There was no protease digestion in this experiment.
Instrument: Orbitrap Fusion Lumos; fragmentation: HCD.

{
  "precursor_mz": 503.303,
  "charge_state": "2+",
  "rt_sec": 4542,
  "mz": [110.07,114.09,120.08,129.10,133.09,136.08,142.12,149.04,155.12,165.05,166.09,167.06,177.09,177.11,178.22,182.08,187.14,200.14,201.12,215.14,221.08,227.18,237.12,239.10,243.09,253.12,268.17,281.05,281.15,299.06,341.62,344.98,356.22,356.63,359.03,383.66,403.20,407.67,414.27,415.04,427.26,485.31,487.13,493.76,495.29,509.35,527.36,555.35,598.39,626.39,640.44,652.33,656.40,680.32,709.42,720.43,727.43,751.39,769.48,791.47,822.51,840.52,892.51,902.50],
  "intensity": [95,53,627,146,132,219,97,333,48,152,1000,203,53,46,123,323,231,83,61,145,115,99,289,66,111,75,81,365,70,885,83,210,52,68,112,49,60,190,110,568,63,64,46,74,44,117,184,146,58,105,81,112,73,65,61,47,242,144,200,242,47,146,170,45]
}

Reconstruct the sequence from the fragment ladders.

The 2+ precursor at m/z 503.303 corresponds to a neutral mass of 1004.591 Da.

y ions: C-terminus first, starting mass water plus a proton (19.018):
y1 166.09: +147.07 = F
y2 237.12: +71.03 = A
y ion 720.43: +483.31 = an unassigned stretch
y ion 791.47: +71.04 = A
y ion 892.51: +101.04 = T
What remains between the final y ion and the whole peptide (MH+)? 113.09 = L/I

Stepping through the b ions from the N-terminus, beginning from a proton (1.007):
b2 215.14: +214.13 = a gap (could be L/I + T, in either order)
b4 414.27: +199.13 = a gap (could be A + K, in either order)
b5 527.36: +113.09 = L/I
b6 640.44: +113.08 = L/I
b7 769.48: +129.04 = E
b8 840.52: +71.04 = A
The last b ion falls 147.07 short of MH+ minus water, which corresponds to F

b 414.27 plus y 720.43 differs from the neutral mass plus two protons by 128.09 = K

The spectrum is assigned to LTAKILEAF, calculated mass 1004.591 Da. The mass differences alone cannot distinguish L from I.

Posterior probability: 0.99
Fragment matches: imm F = 120.08 | y1 = 166.09 | a2 = 187.14 | b2 = 215.14 | y2 = 237.12 | b3-18 = 268.17 | internal ILE = 356.22 | b4 = 414.27 | internal ILEA = 427.26 | b5-18 = 509.35 | b5 = 527.36 | b6 = 640.44 | y6 = 720.43 | b7 = 769.48 | y7 = 791.47 | b8-18 = 822.51 | b8 = 840.52 | y8 = 892.51